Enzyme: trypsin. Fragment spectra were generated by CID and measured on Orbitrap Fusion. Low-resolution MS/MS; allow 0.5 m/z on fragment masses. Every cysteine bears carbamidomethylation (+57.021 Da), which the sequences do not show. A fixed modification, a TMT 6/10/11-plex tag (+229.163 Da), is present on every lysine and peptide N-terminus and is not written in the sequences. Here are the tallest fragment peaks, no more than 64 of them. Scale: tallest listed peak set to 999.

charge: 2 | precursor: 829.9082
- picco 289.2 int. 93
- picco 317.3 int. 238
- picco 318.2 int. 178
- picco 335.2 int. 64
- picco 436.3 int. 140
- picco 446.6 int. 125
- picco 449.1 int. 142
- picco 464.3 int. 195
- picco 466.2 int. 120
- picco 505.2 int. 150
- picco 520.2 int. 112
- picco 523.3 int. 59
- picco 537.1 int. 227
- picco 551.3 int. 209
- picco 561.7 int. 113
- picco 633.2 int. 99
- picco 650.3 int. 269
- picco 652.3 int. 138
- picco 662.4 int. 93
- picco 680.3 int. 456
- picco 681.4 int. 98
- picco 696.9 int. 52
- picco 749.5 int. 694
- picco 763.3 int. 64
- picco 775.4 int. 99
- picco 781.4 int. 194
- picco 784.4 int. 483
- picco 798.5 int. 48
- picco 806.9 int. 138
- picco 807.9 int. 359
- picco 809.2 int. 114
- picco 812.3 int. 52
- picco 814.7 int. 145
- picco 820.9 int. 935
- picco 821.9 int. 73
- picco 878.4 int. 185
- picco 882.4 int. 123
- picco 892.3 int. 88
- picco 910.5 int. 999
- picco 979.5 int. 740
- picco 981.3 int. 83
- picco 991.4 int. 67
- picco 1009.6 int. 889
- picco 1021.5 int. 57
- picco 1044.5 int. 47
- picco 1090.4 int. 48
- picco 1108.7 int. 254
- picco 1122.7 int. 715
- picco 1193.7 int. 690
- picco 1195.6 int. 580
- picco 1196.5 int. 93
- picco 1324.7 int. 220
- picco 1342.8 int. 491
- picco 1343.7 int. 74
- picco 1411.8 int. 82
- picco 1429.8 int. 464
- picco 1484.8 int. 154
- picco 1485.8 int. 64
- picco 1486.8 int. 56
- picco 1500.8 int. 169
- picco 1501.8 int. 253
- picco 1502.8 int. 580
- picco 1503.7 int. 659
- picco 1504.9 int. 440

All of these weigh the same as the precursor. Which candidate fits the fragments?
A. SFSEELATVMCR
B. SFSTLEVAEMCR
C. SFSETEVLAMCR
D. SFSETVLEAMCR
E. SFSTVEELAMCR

C - SFSETEVLAMCR. b and y ions matched to peaks: 14 for A, 12 for B, 21 for C, 17 for D and 16 for E.

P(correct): 0.99
Assignments: {"b6+": 910.5, "prec-H2O++": 820.9, "b7+": 1009.6, "y8+": 979.5, "b8+": 1122.7, "y6+": 749.5, "b9+": 1193.7, "y10+": 1195.6, "y11+": 1342.8, "b4+": 680.3, "y5+": 650.3, "y9+": 1108.7, "b1+": 317.3, "y4+": 537.1, "b10+": 1324.7, "b3+": 551.3, "b2+": 464.3, "b5+": 781.4, "y7+": 878.4, "b11+": 1484.8, "y3-NH3+": 449.1, "a2+": 436.3, "a4+": 652.3, "y3+": 466.2, "y4-NH3+": 520.2, "b4+ isotope": 681.4, "a1+": 289.2, "y10+ isotope": 1196.5, "b4-H2O+": 662.4, "y11+ isotope": 1343.7, "b7-H2O+": 991.4, "y2+": 335.2, "b5-H2O+": 763.3, "b11+ isotope": 1485.8, "a3+": 523.3, "y9-H2O+": 1090.4}